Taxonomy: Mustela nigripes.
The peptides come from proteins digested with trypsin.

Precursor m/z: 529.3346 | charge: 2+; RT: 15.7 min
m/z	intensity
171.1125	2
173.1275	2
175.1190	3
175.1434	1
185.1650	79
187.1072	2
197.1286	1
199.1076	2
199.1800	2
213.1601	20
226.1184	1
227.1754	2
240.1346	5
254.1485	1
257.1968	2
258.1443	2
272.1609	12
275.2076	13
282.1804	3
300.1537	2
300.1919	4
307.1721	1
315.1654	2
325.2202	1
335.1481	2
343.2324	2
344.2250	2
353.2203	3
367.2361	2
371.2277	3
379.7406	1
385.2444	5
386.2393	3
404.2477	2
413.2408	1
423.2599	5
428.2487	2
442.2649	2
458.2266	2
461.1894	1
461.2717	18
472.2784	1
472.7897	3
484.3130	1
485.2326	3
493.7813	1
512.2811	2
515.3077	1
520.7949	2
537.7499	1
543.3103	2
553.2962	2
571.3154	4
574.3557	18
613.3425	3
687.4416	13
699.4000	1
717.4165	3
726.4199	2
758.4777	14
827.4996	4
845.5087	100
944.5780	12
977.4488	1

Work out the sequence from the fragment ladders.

The neutral mass calculated from the precursor m/z 529.3346 and charge 2+ is 1056.655 Da.

In the y series, reading runs from the C-terminus and begins at water plus a proton (19.018):
y2 275.2076: +256.1898 = perhaps K + K
y3 404.2477: +129.0401 = E
y4 461.2717: +57.0240 = G
y5 574.3557: +113.0840 = L/I
y6 687.4416: +113.0859 = L/I
y7 758.4777: +71.0361 = A
y8 845.5087: +87.0310 = S
y9 944.5780: +99.0693 = V
From the last y ion to the whole peptide (MH+): 113.08 = L/I

b ions read from the N-terminal end; the starting point is a proton (1.007):
b2 213.1601: +212.1528 = possibly L/I + V
b3 300.1919: +87.0318 = S
b4 371.2277: +71.0358 = A
b5 484.3130: +113.0853 = L/I

Putting the steps together: LVSALLGE{256.1898}. This is not a full sequence. I and L are not distinguished.

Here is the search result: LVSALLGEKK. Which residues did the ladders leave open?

KK accounts for the 256.1898 gap (calc. 256.190).
Peptide mass: 1056.654 Da (calculated).

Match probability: 99%
Fragment ions:
y2	275.2076
y3	404.2477
y4	461.2717
y5	574.3557
y6	687.4416
y6²⁺	344.2250
y7	758.4777
y7²⁺	379.7406
y8	845.5087
y8²⁺	423.2599
y9	944.5780
y9²⁺	472.7897
b2	213.1601
b3	300.1919
b4	371.2277
b5	484.3130
y2-H2O	257.1968
y3-H2O	386.2393
y8-H2O	827.4996
b3-H2O	282.1804
b4-H2O	353.2203
a2	185.1650
a4	343.2324
int. LG	171.1125
int. VS	187.1072
int. LL-CO	199.1800
int. LL	227.1754
int. EK-H2O	240.1346
int. SAL-H2O	254.1485
int. EK	258.1443
int. SAL	272.1609
int. LGE	300.1537
int. GEK	315.1654
int. SALL	385.2444
int. LLGE	413.2408
int. LGEK	428.2487